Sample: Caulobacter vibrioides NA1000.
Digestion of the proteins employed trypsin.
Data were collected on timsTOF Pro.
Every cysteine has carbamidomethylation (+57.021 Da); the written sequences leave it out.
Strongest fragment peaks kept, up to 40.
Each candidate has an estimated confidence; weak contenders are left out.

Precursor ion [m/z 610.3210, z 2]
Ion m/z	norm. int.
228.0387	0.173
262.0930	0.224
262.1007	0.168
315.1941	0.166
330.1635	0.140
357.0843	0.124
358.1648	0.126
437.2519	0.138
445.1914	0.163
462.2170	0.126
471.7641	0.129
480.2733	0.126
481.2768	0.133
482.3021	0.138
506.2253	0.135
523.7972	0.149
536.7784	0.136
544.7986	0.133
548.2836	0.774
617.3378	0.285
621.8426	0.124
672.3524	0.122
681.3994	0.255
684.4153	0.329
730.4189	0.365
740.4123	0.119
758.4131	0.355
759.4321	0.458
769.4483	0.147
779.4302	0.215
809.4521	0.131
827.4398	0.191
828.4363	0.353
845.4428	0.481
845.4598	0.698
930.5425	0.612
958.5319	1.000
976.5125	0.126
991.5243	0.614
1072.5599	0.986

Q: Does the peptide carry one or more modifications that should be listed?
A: No.

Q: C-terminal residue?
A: E (glutamate).

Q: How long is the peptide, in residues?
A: Residue count: 10.

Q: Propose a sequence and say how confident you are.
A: DLYRPLSLNE
Posterior probability: 99%

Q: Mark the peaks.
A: 262.1007 -> y2, 358.1648 -> y3-NH3, 445.1914 -> y4-NH3, 462.2170 -> y4, 548.2836 -> b4, 672.3524 -> y6, 730.4189 -> a6, 740.4123 -> b6-H2O, 758.4131 -> b6, 827.4398 -> b7-H2O, 828.4363 -> b7-NH3, 845.4598 -> b7, 958.5319 -> b8, 991.5243 -> y8, 1072.5599 -> b9